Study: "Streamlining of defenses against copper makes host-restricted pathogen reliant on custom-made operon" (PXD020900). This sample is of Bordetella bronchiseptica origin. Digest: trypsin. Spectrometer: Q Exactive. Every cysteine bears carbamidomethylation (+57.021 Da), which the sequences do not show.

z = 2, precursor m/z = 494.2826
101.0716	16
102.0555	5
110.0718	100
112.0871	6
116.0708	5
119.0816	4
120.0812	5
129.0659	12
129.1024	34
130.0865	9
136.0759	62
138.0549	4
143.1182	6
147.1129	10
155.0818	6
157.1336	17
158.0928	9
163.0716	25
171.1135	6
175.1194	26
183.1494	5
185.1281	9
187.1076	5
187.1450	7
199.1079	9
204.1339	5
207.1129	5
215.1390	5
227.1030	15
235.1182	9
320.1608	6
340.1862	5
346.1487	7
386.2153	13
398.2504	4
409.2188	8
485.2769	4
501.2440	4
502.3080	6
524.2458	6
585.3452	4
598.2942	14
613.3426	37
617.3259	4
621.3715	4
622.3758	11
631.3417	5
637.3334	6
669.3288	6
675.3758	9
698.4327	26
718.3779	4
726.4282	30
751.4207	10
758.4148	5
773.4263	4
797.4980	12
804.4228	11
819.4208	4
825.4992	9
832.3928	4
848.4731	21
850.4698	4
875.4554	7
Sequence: RLQSQIVSG (prob. 99%)
Calculated monoisotopic mass: 986.5509 Da
Mass error: -0.2 ppm
Matched intensity: 24%
Bonds covered: 6 of 8
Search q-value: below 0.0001
Organism: Bordetella bronchiseptica
Neutral mass: 986.551 Da
Assigned peaks:
m/z 613.3426: b5+
m/z 726.4282: b6+
m/z 698.4327: a6+
m/z 163.0716: y2+
m/z 101.0716: immonium Q
m/z 797.4980: a7+
m/z 825.4992: b7+
m/z 112.0871: immonium R-NH3
m/z 485.2769: b4+
m/z 398.2504: b3+
m/z 718.3779: y7+
m/z 585.3452: a5+